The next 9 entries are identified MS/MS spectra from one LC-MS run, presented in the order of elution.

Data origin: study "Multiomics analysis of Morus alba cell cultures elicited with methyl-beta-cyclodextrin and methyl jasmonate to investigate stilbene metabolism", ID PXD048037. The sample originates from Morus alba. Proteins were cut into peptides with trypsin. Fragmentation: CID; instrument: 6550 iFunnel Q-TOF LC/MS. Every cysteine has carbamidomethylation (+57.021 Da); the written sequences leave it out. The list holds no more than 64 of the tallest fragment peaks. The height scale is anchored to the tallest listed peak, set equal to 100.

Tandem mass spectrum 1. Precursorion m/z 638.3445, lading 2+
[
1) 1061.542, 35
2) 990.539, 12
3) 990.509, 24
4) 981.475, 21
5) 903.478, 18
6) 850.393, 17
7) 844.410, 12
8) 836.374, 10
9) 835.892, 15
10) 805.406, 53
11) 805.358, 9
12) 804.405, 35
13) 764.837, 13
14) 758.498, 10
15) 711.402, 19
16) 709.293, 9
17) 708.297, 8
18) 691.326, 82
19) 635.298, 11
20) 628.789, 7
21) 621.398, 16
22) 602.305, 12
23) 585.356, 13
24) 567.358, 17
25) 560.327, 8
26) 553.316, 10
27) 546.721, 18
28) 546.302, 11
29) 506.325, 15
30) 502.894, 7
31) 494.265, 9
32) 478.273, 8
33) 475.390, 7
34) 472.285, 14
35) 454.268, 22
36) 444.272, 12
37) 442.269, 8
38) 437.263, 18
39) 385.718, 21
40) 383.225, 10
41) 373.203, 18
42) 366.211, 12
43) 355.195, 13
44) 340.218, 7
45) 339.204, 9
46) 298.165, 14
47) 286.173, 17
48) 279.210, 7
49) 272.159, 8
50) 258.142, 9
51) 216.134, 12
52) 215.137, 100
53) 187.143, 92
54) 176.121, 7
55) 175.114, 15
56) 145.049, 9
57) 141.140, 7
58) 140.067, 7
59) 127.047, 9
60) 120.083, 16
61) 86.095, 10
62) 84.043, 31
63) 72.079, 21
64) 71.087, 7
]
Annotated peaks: 72.079: immonium V, 84.043: immonium E-H2O, 86.095: immonium L/I, 187.143: a2, 215.137: b2, 258.142: internal-ASV, 272.159: y3-NH3, 286.173: b3, 355.195: b4-H2O, 373.203: b4, 454.268: b5-H2O, 472.285: b5, 567.358: b6-H2O, 585.356: b6, 691.326: y7, 711.402: b8-H2O, 804.405: y8, 903.478: y9, 990.509: y10, 1061.542: y11
Assignment: TLASVLGSEEAAK
Assignment confidence: 0.90
Elemental formula: C54H94N14O21

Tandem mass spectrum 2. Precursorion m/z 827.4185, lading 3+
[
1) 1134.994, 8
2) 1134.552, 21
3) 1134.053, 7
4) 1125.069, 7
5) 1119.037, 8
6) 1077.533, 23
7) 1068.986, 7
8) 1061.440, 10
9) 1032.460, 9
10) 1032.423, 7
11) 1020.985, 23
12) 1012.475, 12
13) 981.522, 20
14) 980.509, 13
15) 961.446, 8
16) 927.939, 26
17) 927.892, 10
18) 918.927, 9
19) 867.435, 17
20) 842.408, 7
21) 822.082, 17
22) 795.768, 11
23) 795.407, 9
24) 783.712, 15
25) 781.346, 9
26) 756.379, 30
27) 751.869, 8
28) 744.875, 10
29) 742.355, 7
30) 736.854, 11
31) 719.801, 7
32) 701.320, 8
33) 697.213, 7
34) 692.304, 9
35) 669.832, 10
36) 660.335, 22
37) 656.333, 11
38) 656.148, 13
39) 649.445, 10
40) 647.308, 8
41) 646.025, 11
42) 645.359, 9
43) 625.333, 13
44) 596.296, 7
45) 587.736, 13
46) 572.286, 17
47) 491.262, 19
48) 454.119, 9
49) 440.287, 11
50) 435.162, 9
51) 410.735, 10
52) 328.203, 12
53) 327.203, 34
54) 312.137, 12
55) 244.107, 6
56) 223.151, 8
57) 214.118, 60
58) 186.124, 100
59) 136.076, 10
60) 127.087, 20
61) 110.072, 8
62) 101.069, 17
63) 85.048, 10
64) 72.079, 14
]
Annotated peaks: 72.079: immonium V, 110.072: immonium H, 136.076: immonium Y, 186.124: a2, 214.118: b2, 244.107: internal-WG, 327.203: b3, 440.287: b4, 572.286: y10++, 596.296: b11-H2O++, 660.335: b12-H2O++, 742.355: b13-NH3++, 756.379: y20+++, 842.408: y15++, 918.927: y17-H2O++, 927.939: y17++, 980.509: y9, 1012.475: y18-NH3++, 1020.985: y18++, 1077.533: y19++, 1125.069: y20-H2O++, 1134.053: y20++
Assignment: NVIIWGNHSSTQYPDVNHATVK
Assignment confidence: 0.90
Elemental formula: C110H166N32O34

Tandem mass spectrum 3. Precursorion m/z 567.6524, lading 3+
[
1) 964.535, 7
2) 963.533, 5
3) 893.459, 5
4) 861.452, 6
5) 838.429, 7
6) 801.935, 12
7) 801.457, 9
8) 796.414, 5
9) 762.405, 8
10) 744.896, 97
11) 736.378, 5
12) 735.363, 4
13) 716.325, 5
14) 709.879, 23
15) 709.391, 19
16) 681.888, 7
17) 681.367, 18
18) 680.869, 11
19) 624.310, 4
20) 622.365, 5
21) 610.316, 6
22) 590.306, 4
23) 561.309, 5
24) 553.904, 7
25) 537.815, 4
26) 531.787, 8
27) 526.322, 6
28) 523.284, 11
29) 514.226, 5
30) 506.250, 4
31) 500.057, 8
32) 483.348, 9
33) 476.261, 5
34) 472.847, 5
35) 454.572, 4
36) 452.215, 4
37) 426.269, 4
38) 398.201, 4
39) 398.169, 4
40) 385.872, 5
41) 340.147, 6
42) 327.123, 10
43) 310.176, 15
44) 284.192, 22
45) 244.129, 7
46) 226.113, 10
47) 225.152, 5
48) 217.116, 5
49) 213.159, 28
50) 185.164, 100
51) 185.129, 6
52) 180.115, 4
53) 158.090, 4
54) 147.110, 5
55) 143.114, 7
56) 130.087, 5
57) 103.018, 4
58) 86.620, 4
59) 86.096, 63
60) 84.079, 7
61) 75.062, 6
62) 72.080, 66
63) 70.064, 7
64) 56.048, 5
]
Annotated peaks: 70.064: immonium P, 72.080: immonium V, 84.079: immonium K-NH3, 86.096: immonium L/I, 130.087: y1-NH3, 185.129: internal-IA, 185.164: a2, 213.159: b2, 244.129: internal-DK, 284.192: b3, 310.176: y2, 398.201: internal-PGDK, 426.269: internal-IVVN, 523.284: y4, 531.787: b11-NH3++, 610.316: b7, 622.365: y5, 680.869: y12++, 681.367: y12++ M+1, 709.391: y13++, 736.378: y14-NH3++, 744.896: y14++, 963.533: y8
Assignment: VIAGPGDKPMIVVNYK
Assignment confidence: 0.99
Elemental formula: C78H129N19O21S

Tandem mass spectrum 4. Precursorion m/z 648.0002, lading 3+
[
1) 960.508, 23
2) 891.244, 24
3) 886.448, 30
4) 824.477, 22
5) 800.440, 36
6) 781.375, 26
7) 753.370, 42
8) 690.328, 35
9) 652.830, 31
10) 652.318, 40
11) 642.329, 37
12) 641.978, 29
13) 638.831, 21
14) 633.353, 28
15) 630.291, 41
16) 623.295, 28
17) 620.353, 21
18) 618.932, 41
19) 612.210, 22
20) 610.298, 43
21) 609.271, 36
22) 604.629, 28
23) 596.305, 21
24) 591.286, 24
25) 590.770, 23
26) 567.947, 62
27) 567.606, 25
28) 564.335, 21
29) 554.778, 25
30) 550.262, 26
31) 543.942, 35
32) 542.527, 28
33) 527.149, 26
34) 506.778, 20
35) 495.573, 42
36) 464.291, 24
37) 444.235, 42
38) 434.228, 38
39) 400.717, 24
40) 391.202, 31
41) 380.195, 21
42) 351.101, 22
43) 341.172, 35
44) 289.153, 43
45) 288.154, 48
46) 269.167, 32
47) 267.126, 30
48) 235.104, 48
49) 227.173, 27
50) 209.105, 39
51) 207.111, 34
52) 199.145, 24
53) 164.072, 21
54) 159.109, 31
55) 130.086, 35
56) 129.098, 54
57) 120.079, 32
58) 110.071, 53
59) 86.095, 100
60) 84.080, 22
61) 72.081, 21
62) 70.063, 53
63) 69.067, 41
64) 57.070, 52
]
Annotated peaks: 72.081: immonium V, 84.080: immonium K-NH3, 86.095: immonium L/I, 110.071: immonium H, 120.079: immonium F, 130.086: y1-NH3, 620.353: b7, 642.329: prec-NH3+++, 652.830: b13++, 690.328: y13++, 753.370: y7, 886.448: y17++
Assignment: LGAAHLGLGHFDDAVSAYK
Assignment confidence: 0.90
Elemental formula: C88H132N24O26

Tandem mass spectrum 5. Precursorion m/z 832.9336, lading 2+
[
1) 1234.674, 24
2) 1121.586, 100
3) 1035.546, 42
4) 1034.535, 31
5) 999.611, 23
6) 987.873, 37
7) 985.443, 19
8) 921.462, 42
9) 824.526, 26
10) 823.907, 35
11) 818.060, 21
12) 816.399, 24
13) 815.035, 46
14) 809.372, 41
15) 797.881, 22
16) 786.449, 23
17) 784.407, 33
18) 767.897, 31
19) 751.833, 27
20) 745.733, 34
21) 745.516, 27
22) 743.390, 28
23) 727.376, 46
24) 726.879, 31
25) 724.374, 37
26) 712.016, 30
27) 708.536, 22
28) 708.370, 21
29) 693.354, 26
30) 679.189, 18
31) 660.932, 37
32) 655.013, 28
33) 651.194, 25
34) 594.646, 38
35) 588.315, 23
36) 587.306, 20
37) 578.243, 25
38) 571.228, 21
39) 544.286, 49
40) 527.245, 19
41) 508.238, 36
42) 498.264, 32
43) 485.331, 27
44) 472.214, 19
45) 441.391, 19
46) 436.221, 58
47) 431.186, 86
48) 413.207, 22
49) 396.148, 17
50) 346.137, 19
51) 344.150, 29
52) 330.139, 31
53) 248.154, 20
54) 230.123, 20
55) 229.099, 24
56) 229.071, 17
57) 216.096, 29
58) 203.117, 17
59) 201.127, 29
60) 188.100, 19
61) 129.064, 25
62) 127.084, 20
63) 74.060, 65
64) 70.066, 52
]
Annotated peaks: 74.060: a1, 188.100: a2, 216.096: b2, 330.139: b3, 431.186: b4, 436.221: y4, 527.245: b5-NH3, 588.315: y6-H2O, 693.354: y7, 823.907: prec-H2O++, 921.462: y9, 1034.535: y10, 1121.586: y11, 1234.674: y12
Assignment: TNNTLSIIDSGIGMTK
Assignment confidence: 0.99
Elemental formula: C69H121N19O26S

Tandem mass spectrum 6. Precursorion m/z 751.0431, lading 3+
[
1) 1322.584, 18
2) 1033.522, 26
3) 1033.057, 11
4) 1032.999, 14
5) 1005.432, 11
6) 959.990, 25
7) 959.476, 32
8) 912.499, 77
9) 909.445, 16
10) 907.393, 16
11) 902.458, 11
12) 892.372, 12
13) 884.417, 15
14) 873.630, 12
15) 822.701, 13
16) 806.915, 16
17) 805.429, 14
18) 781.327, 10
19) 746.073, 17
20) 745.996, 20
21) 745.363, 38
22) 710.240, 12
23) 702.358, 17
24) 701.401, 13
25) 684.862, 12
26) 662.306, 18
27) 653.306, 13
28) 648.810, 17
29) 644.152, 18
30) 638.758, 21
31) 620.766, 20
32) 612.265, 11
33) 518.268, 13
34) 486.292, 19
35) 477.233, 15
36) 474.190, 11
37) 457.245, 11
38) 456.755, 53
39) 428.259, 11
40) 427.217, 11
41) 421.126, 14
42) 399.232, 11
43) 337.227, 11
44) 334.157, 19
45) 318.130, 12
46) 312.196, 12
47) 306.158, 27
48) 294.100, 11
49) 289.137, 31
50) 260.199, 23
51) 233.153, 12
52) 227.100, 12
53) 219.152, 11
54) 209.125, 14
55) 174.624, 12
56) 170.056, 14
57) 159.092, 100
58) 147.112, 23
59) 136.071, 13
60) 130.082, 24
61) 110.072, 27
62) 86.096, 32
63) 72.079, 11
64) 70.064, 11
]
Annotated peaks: 70.064: immonium P, 72.079: immonium V, 86.096: immonium L/I, 110.072: immonium H, 147.112: y1, 159.092: immonium W, 227.100: internal-PE, 260.199: y2, 306.158: a2, 334.157: b2, 427.217: internal-PELS, 456.755: y8++, 474.190: b7-NH3++, 486.292: y4, 612.265: b9-NH3++, 620.766: b9++, 745.363: prec-NH3+++, 912.499: y8, 959.476: y16++, 1032.999: y17++, 1322.584: b10-NH3
Assignment: WFDTNYHYIVPELSPEIK
Assignment confidence: 0.90
Elemental formula: C108H151N23O30

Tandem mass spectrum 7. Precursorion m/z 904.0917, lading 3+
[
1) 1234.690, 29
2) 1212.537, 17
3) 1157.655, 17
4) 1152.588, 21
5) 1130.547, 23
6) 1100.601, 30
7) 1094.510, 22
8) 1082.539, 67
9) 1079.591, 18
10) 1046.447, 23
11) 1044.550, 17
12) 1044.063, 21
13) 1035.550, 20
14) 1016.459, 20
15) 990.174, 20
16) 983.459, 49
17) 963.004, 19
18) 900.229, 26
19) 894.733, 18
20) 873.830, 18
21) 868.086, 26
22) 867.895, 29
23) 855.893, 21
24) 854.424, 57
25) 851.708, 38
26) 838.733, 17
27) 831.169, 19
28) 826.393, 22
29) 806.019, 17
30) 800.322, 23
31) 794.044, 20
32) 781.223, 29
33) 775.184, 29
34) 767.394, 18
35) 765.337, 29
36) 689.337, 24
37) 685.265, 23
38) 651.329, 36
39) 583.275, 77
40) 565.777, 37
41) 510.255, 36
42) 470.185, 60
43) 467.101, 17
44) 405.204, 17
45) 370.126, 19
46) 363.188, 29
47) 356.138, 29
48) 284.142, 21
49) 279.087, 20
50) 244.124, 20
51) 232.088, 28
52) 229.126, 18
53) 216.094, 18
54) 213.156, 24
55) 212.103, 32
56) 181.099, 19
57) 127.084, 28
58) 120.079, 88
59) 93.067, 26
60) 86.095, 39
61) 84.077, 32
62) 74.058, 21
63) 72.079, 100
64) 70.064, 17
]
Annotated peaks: 70.064: immonium P, 72.079: immonium V, 86.095: immonium L/I, 120.079: immonium F, 212.103: b2, 363.188: y3, 470.185: b4, 510.255: y4, 583.275: b5, 767.394: y7, 854.424: y8, 983.459: y9, 1082.539: y10
Assignment: NPEEIPWGESGADFVVESTGVFTDK
Assignment confidence: 0.90
Elemental formula: C121H176N28O43

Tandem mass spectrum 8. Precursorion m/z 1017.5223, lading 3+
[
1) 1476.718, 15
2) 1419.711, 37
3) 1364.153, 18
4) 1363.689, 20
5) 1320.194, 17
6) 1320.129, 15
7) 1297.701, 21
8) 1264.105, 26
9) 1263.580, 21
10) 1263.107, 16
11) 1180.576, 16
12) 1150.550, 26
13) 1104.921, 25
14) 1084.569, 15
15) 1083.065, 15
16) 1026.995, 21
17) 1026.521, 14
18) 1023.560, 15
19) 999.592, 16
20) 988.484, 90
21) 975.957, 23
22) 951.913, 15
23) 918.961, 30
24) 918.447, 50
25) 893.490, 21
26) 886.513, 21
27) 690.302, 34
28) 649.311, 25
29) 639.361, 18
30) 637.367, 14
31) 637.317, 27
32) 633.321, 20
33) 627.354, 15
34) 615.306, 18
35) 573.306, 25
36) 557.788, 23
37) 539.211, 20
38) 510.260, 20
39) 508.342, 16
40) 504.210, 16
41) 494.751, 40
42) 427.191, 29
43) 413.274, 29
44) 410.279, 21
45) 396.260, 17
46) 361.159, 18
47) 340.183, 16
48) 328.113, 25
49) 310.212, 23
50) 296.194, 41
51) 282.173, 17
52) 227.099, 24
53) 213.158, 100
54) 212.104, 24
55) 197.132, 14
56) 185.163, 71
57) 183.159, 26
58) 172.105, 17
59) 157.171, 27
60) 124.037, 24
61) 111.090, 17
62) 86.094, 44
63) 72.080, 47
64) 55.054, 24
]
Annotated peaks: 72.080: immonium V, 86.094: immonium L/I, 185.163: a2, 213.158: b2, 310.212: internal-PLV, 328.113: internal-PDD, 340.183: internal-PEI, 413.274: b4, 494.751: y8++, 508.342: b5-H2O, 539.211: internal-PNPDD, 637.317: internal-PDDPLV, 649.311: y5, 886.513: b8, 918.447: y16++, 975.957: y17++, 988.484: y8, 999.592: b9, 1263.107: y22++, 1297.701: y11, 1419.711: y25++
Assignment: VLLSICSLLTDPNPDDPLVPEIAHMYK
Assignment confidence: 0.90
Elemental formula: C137H220N32O42S2

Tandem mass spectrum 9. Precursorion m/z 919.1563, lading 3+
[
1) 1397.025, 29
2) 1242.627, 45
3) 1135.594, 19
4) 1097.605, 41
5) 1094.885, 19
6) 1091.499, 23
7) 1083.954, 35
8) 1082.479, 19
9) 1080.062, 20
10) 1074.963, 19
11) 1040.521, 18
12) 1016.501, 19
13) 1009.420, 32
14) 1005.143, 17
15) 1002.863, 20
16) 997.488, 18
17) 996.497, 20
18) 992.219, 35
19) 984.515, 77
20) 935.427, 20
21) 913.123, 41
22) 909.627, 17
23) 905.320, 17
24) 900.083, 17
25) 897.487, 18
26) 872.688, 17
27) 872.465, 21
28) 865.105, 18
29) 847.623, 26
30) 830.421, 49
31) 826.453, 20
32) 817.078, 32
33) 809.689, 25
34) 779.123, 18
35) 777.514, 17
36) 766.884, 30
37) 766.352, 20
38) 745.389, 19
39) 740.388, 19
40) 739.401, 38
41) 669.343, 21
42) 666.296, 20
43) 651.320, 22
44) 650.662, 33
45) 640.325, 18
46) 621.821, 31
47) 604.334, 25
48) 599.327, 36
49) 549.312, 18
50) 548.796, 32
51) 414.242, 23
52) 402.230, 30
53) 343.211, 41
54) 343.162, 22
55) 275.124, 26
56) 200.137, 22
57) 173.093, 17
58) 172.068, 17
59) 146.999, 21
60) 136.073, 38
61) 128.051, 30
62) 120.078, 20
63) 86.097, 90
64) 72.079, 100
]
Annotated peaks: 72.079: immonium V, 86.097: immonium L/I, 120.078: immonium F, 200.137: a3, 343.211: y3, 414.242: y4, 549.312: y11++, 599.327: y6, 826.453: y8, 872.465: y17-NH3++, 897.487: y9, 984.515: y10, 1097.605: y11
Assignment: AGVNPSLVQEVFFGNVLSANLGQAPAR
Assignment confidence: 0.90
Elemental formula: C123H195N35O37